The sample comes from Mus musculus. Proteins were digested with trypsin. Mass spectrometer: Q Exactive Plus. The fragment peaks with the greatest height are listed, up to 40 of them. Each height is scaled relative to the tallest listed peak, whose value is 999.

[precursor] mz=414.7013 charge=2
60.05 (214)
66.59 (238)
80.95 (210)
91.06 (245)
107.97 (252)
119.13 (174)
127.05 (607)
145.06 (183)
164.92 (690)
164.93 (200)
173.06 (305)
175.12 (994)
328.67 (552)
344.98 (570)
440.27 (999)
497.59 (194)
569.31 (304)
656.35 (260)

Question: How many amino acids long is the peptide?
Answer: It contains 7 residues.

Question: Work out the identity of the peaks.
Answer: 60.05 imm. S; 145.06 a2; 173.06 b2; 175.12 y1; 328.67 y5^2; 440.27 y3; 569.31 y4; 656.35 y5

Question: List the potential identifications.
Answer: GDSEHKR
Estimated probability: 99%
Lower-ranked matches: none found